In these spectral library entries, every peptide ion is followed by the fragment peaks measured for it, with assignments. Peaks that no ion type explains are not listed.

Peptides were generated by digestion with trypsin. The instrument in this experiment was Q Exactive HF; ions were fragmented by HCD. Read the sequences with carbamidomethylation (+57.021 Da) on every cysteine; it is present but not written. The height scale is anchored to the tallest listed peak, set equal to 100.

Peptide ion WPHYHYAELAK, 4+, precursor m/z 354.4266
```
102.055  13 (immonium E)
110.071  26 (immonium H)
129.102  36 (y1-18)
130.086  25 (y1-17)
136.075  100 (immonium Y)
147.112  28 (y1)
159.091  24 (immonium W)
200.139  6 (y2-18)
218.149  29 (y2)
331.231  8 (y3)
442.264  7 (y4-18)
460.277  5 (y4)
531.311  6 (y5)
535.239  9 (int(PHYH))
```
Est. probability: 99%

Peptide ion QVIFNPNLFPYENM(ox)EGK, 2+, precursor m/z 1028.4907
```
101.071  11 (a1)
120.081  48 (immonium F)
129.102  11 (y1-18)
147.113  10 (y1)
200.139  84 (a2)
204.134  11 (y2)
210.123  32 (b2-18)
212.103  28 (int(NP))
228.134  100 (b2)
233.165  12 (int(IF-28))
261.159  14 (int(IF))
262.118  22 (int(FN))
323.207  27 (b3-18)
324.190  20 (b3-17)
325.186  31 (int(PNL))
341.218  49 (b3)
375.202  20 (int(IFN))
530.254  10 (y5-64)
584.320  12 (b5-18)
585.308  10 (b5-17)
594.254  20 (y5)
723.295  9 (y6)
919.414  57 (y8-64)
983.413  78 (y8)
1066.482  18 (y9-64)
1130.483  22 (y9)
1390.666  17 (y12-64)
1454.663  15 (y12)
```
Est. probability: 99%